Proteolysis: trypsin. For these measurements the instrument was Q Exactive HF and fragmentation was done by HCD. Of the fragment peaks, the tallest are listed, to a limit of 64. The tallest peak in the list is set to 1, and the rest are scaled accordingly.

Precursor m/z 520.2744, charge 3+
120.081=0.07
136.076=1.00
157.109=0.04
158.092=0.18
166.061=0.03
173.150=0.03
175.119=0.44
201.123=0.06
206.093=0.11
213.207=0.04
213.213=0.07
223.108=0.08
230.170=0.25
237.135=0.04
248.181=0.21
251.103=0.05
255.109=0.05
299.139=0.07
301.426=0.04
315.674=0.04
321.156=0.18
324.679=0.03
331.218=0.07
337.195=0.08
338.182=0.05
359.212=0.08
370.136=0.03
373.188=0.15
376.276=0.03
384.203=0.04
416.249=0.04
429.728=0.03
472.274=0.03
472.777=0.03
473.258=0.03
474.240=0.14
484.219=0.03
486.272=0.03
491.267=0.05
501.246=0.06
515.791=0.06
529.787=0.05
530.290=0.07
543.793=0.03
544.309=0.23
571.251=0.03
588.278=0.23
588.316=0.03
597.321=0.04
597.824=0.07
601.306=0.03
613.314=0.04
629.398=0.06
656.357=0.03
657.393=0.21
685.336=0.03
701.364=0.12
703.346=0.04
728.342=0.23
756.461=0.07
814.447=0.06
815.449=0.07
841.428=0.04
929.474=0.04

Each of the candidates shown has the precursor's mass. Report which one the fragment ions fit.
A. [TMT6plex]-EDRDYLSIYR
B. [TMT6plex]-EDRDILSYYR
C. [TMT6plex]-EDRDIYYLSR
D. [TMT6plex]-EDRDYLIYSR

Best fit: B

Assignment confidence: 99%
Peak identities:
m/z 136.076: Imm-Y
m/z 175.119: y1
m/z 230.170: tag ion
m/z 588.278: y4
m/z 728.342: b4-NH3
m/z 321.156: y2-NH3
m/z 158.092: y1-NH3
m/z 373.188: b4++
m/z 474.240: b2
m/z 701.364: y5
m/z 359.212: b1
m/z 223.108: internal SY-CO
m/z 331.218: a1
m/z 814.447: y6
m/z 201.123: internal LS
m/z 501.246: y3
m/z 338.182: y2
m/z 529.787: b7++
m/z 251.103: internal SY
m/z 613.314: b3-NH3
m/z 315.674: b3++
m/z 841.428: b5-NH3
m/z 929.474: y7
m/z 157.109: y1-H2O
m/z 429.728: b5++
m/z 486.272: b6++
m/z 484.219: y3-NH3
m/z 571.251: y4-NH3